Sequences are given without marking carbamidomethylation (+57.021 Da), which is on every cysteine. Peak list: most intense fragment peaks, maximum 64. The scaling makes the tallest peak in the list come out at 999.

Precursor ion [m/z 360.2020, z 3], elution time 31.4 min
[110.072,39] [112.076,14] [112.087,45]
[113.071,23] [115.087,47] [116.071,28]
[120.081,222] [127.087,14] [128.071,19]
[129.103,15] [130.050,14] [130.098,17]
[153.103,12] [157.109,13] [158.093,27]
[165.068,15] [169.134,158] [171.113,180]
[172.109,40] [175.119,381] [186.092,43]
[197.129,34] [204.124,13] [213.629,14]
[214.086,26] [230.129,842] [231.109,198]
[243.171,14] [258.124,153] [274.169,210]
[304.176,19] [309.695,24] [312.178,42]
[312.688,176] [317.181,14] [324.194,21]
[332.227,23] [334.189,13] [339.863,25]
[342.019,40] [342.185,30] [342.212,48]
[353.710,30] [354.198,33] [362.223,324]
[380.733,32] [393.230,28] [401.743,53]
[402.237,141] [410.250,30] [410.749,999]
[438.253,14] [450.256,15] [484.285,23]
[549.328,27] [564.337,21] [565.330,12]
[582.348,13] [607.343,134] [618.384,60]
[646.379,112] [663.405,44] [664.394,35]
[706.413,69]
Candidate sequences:
1) (-17.03)-QFPVGRVHR	confident
Molecular formula: C49H75N17O11 | Precursor error: +0.9 ppm | Explained intensity: 59% | Bond coverage: 6 of 8 | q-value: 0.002 | Residues whose order the peaks leave open: G5-V7
Peak assignments:
ion	m/z
immonium H	110.07
immonium R-NH3	112.09
immonium F	120.08
y1-H2O	157.11
y1-NH3	158.09
PV-CO internal	169.13
y1	175.12
PV internal	197.13
y7+++	274.17
y5-NH3++	304.18
y2	312.18
y5++	312.69
y6-NH3++	353.71
p-H2O+++	354.20
y6++	362.22
y7-NH3++	402.24
PVGR internal	410.25
y7++	410.75
GRVH internal	450.26
y8++	484.29
y5-NH3	607.34
PVGRVH internal	646.38
y6-NH3	706.41

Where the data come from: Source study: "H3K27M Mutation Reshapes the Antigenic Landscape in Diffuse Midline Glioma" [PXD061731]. This one is from Homo sapiens. Sample conditions: strain: BT245; material: cells; genotype: H3K27M mutant (parental); health: diffuse midline glioma, H3K27-altered; treatment: untreated; medium: tumour stem medium; extract: HLA class I immunoprecipitation (W6/32). The analysis was done without digesting the sample with a protease. Fragment spectra were generated by HCD and measured on Orbitrap Exploris 480.